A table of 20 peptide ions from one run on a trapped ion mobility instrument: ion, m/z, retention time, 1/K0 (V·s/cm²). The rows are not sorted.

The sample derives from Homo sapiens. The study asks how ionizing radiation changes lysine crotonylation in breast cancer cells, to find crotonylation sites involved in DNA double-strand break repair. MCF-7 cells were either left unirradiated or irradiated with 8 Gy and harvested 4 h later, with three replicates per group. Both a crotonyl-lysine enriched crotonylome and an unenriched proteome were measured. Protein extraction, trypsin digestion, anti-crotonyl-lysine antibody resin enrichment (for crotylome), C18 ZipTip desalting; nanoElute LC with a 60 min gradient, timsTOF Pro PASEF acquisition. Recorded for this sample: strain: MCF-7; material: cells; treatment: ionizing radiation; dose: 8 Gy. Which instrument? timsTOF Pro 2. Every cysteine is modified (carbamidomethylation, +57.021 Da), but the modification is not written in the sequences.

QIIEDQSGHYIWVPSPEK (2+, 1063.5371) RT 43.6 min; 1/K0 = 1.263
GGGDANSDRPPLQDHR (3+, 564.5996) RT 5.0 min; 1/K0 = 0.789
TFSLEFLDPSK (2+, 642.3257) RT 64.8 min; 1/K0 = 0.939
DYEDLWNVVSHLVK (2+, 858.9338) RT 83.2 min; 1/K0 = 1.128
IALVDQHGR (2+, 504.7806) RT 7.4 min; 1/K0 = 0.845
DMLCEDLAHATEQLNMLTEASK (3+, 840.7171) RT 78.6 min; 1/K0 = 0.962
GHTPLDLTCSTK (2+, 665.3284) RT 14.0 min; 1/K0 = 0.970
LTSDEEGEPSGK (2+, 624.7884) RT 4.5 min; 1/K0 = 0.910
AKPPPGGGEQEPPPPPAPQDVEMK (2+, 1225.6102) RT 22.4 min; 1/K0 = 1.315
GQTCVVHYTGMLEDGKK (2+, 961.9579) RT 18.2 min; 1/K0 = 1.182
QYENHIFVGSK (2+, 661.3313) RT 11.5 min; 1/K0 = 0.976
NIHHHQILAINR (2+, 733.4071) RT 6.0 min; 1/K0 = 1.031
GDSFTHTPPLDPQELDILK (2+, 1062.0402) RT 62.6 min; 1/K0 = 1.225
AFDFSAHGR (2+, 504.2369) RT 10.6 min; 1/K0 = 0.847
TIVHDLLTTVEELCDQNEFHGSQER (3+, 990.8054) RT 77.5 min; 1/K0 = 1.074
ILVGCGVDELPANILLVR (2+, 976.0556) RT 79.1 min; 1/K0 = 1.188
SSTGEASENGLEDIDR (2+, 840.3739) RT 19.4 min; 1/K0 = 1.043
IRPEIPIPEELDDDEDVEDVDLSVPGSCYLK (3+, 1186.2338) RT 77.5 min; 1/K0 = 1.113
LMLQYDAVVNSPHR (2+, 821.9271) RT 34.0 min; 1/K0 = 1.133
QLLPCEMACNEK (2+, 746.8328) RT 26.1 min; 1/K0 = 1.019